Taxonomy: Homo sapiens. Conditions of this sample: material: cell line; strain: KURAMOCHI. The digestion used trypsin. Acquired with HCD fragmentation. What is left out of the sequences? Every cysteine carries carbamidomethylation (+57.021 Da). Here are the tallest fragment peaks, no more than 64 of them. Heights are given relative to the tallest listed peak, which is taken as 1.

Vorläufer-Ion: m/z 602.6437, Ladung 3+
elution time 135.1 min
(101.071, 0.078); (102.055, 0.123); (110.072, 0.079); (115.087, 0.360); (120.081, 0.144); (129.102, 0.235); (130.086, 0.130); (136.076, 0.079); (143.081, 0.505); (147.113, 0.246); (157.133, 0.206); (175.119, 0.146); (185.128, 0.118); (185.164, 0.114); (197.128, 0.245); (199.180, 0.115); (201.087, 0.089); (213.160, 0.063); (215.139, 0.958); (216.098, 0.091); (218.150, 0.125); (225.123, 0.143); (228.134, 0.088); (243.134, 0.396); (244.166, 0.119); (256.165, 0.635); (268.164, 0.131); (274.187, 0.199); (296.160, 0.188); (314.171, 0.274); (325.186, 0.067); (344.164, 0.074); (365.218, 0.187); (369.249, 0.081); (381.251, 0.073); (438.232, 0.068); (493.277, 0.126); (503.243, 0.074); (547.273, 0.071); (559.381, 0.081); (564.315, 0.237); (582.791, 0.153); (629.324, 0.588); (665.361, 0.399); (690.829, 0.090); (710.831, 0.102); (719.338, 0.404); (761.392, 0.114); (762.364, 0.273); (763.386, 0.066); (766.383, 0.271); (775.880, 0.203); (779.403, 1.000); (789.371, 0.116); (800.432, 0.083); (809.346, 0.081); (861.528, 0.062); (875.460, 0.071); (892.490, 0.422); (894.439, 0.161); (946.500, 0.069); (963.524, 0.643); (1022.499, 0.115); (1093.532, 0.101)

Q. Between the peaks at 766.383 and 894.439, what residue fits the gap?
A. Observed difference: 128.056. Matching residue: glutamine (Q). Residue mass: 128.059.

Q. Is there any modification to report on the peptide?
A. Affirmative: carbamylation on the N-terminus.

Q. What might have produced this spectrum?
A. [Carbamyl]-VILGSEAAQQHPEEVR, probability 0.99

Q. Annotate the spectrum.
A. 101.07 -> imm Q; 102.06 -> imm E; 110.07 -> imm H; 115.09 -> a1; 143.08 -> b1; 175.12 -> y1; 256.17 -> b2; 274.19 -> y2; 369.25 -> b3; 503.24 -> y8-NH3++; 547.27 -> y9++; 582.79 -> y10++; 629.32 -> y5; 690.83 -> y12++; 710.83 -> y13-NH3++; 719.34 -> y13++; 766.38 -> y6; 775.88 -> y14++; 894.44 -> y7; 1022.50 -> y8; 1093.53 -> y9

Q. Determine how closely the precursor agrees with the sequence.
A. The computed m/z is 602.6429; the error is therefore +1.4 ppm.